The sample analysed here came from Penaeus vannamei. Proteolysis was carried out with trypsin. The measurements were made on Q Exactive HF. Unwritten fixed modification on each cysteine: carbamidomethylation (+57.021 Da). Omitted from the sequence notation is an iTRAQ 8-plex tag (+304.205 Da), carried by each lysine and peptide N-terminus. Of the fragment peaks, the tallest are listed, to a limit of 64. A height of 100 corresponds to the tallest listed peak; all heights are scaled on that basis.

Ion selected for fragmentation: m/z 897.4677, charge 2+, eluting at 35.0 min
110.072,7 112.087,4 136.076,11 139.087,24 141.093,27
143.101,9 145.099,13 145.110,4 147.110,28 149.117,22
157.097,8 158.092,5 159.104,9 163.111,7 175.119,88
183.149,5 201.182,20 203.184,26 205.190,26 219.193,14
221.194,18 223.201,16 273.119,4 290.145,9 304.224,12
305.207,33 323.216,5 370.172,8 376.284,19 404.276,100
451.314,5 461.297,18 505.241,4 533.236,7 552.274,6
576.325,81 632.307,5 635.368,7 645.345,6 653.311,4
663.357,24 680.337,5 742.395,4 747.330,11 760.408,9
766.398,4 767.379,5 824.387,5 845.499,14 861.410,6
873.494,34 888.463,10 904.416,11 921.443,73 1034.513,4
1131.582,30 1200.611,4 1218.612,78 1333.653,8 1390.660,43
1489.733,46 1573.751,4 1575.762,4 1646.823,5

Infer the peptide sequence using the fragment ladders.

Precursor m/z 897.4677 at 2+ works out to 1792.921 Da neutral mass.

y series | from C-terminus | start H2O + H+ (19.018):
y1 175.119: +156.101 = R
y2 290.145: +115.026 = D
y4 552.274: +262.129 = a gap that fits V + Y (order open)
y ion 680.337: +128.063 = a gap that fits Q, or A + G (order open)
y ion 767.379: +87.042 = S
y ion 824.387: +57.008 = G
y ion 921.443: +97.056 = P
y ion 1034.513: +113.070 = L/I
y ion 1131.582: +97.069 = P
y ion 1218.612: +87.030 = S
y ion 1333.653: +115.041 = D
y ion 1390.660: +57.007 = G
From the last y ion to the whole peptide (MH+): 403.27 = V with the terminal +304.21

The b series goes from the N-terminus, and its starting value is a proton (1.007):
b1 404.276: +403.269 = V with the terminal +304.21
b2 461.297: +57.021 = G
b3 576.325: +115.028 = D
b4 663.357: +87.032 = S
b5 760.408: +97.051 = P
b6 873.494: +113.086 = L/I

Putting the steps together: VGDSPLPGS<gap 128.063><gap 262.129>DR. This is not a full sequence. I and L are not distinguished.

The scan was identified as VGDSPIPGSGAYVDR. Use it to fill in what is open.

128.063 Da is GA, whose residues add up to 128.059.
262.129 Da is YV, whose residues add up to 262.132.
Its calculated mass is 1792.926 Da, and the precursor gives 1792.921.

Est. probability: 0.99
Matched peaks:
mz,ion
404.276,b1
175.119,y1
576.325,b3
1218.612,y12
921.443,y9
1390.660,y14
873.494,b6
1131.582,y11
663.357,b4
376.284,a1
461.297,b2
845.499,a6
136.076,imm Y
904.416,y9-NH3
888.463,prec-H2O++
290.145,y2
760.408,b5
1333.653,y13
370.172,int. PGSGA
635.368,a4
533.236,int. PGSGAY
552.274,y4
645.345,b4-H2O
767.379,y7
824.387,y8
680.337,y6
158.092,y1-NH3
1200.611,y12-H2O
742.395,b5-H2O
1034.513,y10
273.119,y2-NH3
112.087,imm R-NH3